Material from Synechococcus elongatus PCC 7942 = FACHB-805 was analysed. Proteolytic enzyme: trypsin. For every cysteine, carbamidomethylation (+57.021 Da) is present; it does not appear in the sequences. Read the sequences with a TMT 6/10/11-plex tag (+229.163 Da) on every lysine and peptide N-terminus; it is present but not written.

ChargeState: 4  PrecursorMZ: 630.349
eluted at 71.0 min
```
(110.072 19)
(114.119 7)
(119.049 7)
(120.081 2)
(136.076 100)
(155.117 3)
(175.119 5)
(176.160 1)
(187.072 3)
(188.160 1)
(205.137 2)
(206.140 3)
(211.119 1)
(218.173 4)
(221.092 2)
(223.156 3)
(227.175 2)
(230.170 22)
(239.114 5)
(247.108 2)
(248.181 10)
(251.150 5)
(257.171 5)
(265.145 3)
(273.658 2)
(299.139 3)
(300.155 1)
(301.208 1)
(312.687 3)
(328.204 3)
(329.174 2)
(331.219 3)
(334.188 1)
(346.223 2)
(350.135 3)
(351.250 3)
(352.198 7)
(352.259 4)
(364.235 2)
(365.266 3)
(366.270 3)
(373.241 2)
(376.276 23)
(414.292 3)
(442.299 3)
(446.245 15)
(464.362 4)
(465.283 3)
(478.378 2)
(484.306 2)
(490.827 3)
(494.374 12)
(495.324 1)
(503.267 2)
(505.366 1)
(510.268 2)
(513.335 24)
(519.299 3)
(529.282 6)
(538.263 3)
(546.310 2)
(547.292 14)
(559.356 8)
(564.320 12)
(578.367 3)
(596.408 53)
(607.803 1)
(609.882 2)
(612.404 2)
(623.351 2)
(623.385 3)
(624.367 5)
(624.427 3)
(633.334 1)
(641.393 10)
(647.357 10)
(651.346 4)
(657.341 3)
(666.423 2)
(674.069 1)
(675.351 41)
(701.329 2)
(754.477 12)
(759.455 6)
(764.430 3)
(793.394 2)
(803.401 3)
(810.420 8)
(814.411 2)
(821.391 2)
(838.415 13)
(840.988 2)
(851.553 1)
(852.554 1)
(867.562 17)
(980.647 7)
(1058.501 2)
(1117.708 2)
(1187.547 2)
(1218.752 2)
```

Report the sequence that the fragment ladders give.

For the precursor at m/z 630.349 in charge state 4+, the neutral mass is 2517.367 Da.

y-ion ladder, read starting at the C-terminus, from H2O plus a proton (19.018):
y1 376.276: +357.258 = K(+229.16)
y2 513.335: +137.059 = H
y3 641.393: +128.058 = Q
y4 754.477: +113.084 = L/I
y5 867.562: +113.085 = L/I
y6 980.647: +113.085 = L/I
y7 1117.708: +137.061 = H
y8 1218.752: +101.044 = T
MH+ minus the last y ion: 1299.62 = an open gap

Take a proton (1.007) as the start and read the b series from the N-terminus:
b1 331.219: +330.212 = T with the terminal +229.16
b2 446.245: +115.026 = D
b3 547.292: +101.047 = T
b4 675.351: +128.059 = Q
b5 838.415: +163.064 = Y
b7 1058.501: +220.086 = tentatively G + Y, order unknown
b8 1187.547: +129.046 = E

From b 1187.547, y 1218.752 and the neutral mass: 113.08 = L/I

Result: TDTQY[220.086 Da]ELTHLLLQHK, incomplete where a mass is shown. L = Leu or Ile.

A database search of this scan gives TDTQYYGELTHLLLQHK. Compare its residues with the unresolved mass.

220.086 = YG (calculated 220.085)
Calculated mass 2517.363 Da; observed 2517.367 Da.

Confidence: very high
Ions assigned:
110.072 H immonium
136.076 Y immonium
187.072 int(GE)
211.119 int(TH-CO)
221.092 int(YG)
223.156 int(HL-CO)
227.175 int(LL)
230.170 intact tag
239.114 int(TH)
251.150 int(HL)
257.171 y(2) 2+
300.155 int(GEL)
312.687 y(3)-NH3 2+
331.219 b(1)
334.188 int(LTH-H2O)
350.135 int(YGE)
352.198 int(LTH)
364.235 int(HLL)
373.241 y(7) 3+
376.276 y(1)
446.245 b(2)
465.283 int(LTHL)
490.827 y(6) 2+
495.324 y(2)-H2O
513.335 y(2)
519.299 a(3)
529.282 b(3)-H2O
547.292 b(3)
559.356 y(7) 2+
609.882 y(8) 2+
623.385 y(3)-H2O
624.367 y(3)-NH3
641.393 y(3)
647.357 a(4)
657.341 b(4)-H2O
666.423 y(9) 2+
675.351 b(4)
754.477 y(4)
759.455 y(11) 2+
810.420 a(5)
821.391 b(5)-NH3
838.415 b(5)
840.988 y(12) 2+
867.562 y(5)
980.647 y(6)
1058.501 b(7)
1117.708 y(7)
1187.547 b(8)
1218.752 y(8)